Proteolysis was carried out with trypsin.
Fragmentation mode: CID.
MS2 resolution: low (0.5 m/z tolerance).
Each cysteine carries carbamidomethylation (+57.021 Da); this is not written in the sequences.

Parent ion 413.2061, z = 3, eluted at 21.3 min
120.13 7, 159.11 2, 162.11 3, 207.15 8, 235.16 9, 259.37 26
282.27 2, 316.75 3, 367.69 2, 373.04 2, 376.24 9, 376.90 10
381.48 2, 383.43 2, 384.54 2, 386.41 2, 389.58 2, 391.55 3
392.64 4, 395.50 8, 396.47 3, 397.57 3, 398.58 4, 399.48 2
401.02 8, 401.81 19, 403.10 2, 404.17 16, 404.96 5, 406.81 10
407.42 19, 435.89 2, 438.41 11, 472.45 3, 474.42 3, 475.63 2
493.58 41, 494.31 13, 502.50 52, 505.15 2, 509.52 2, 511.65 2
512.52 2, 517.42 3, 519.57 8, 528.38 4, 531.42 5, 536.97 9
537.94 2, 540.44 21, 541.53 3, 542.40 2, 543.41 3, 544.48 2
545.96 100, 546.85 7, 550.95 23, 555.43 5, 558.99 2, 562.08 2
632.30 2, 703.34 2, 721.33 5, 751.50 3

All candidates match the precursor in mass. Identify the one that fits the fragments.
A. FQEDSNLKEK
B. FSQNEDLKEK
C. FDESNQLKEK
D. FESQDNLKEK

It's B: FSQNEDLKEK.

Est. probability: 99%
Peaks accounted for: 404.17 y3+ | 517.42 y4+ | 259.37 y4++ | 316.75 y5++ | 438.41 y7++ | 502.50 y8++ | 545.96 y9++ | 235.16 b2+ | 721.33 b6+ | 493.58 y8-H2O++ | 536.97 y9-H2O++ | 207.15 a2+ | 407.42 p-H2O+++